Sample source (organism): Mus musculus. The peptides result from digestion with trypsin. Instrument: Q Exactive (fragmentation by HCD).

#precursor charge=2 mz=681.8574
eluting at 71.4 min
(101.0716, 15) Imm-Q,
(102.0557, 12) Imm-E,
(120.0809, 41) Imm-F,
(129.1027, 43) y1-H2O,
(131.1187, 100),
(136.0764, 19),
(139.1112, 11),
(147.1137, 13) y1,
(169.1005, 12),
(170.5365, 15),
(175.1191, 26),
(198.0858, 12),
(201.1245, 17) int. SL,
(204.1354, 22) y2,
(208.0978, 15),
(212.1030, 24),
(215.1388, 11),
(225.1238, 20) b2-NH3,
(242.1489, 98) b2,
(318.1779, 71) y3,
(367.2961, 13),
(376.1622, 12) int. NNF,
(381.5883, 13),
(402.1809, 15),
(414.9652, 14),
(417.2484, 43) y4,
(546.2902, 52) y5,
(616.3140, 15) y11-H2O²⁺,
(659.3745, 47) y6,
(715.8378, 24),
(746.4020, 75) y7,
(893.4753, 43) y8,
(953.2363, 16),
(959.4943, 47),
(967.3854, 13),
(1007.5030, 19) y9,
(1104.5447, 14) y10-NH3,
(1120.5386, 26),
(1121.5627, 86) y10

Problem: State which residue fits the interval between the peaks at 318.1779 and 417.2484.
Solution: Difference 99.0705, in line with valine (V) (residue mass 99.0684).

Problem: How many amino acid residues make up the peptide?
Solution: Length: 12 residues.

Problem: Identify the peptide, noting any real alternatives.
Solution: {"LQNNFSLEVNGK": "firm, 99%"}

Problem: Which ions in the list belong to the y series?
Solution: y1, y2, y3, y4, y5, y6, y7, y8, y9 and y10.